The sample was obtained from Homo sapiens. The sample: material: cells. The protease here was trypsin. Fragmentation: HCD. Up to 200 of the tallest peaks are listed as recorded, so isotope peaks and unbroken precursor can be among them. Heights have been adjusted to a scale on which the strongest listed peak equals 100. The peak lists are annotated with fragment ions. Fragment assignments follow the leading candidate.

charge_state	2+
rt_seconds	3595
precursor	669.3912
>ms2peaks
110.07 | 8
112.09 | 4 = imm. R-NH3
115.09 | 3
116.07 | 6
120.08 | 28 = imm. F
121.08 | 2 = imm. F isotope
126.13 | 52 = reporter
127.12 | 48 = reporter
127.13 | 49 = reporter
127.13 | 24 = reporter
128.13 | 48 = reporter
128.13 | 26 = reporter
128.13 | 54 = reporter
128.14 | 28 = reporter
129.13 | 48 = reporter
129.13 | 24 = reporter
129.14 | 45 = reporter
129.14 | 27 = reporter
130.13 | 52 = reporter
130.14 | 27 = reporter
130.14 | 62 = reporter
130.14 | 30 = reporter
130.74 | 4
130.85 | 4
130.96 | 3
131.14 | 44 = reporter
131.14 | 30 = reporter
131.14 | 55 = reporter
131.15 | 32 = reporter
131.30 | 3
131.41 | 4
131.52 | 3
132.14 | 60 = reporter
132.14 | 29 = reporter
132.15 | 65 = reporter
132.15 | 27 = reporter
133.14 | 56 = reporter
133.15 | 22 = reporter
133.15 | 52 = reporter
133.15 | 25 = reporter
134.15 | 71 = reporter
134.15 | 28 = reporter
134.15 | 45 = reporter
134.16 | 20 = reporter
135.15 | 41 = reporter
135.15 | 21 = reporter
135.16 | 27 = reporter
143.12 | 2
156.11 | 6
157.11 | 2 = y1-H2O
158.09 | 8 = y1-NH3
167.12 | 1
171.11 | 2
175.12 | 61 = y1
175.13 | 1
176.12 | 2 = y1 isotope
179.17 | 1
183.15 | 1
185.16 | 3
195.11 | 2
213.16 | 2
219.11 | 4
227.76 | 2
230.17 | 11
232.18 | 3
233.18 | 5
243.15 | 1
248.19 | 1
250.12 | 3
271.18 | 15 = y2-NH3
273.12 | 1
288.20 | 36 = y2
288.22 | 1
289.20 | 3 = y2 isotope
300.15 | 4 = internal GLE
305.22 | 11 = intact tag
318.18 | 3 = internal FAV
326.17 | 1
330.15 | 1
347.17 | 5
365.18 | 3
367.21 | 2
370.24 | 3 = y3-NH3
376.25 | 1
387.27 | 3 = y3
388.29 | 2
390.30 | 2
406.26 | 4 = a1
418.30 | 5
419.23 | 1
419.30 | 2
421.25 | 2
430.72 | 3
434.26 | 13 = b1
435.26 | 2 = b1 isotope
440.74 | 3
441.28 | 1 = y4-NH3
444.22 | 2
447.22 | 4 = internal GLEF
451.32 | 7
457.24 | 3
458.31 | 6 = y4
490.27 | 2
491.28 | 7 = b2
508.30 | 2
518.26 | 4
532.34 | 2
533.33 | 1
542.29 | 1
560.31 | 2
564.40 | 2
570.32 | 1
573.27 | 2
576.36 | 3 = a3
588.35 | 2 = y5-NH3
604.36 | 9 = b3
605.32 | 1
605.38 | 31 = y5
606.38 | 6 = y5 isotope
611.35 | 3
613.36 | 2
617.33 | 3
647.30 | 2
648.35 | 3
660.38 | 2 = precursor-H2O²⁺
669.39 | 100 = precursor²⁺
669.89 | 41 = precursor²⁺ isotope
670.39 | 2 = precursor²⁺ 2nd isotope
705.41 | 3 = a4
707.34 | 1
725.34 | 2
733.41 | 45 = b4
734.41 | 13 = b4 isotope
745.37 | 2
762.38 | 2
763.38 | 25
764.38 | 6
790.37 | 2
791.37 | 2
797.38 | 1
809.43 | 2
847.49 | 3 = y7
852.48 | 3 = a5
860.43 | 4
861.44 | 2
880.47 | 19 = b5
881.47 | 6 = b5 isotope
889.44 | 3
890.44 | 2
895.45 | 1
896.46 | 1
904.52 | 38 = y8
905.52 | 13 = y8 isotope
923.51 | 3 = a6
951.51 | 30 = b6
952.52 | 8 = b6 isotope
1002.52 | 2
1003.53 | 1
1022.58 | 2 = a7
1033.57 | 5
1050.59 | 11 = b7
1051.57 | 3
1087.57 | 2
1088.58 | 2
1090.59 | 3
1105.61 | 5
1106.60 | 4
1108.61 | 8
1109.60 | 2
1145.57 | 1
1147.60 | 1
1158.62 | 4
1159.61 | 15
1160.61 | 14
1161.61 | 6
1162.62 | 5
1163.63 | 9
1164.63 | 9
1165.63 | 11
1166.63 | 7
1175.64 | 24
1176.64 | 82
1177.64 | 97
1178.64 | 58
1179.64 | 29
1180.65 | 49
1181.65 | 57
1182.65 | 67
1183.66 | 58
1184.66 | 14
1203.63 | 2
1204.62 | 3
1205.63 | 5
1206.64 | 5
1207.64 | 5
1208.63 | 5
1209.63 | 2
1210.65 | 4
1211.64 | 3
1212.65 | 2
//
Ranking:
1. [+304.2071]-EGLEFAVIR, 99%
Modified residues: a TMTpro tag on the N-terminus | Elemental formula: C55[13C]7H101N13[15N]2O17 | Intensity explained: 69% | Bonds covered: 8 of 8 | Protein's organism: Homo sapiens | Measured neutral mass: 1336.768 Da | Order taken from the database: none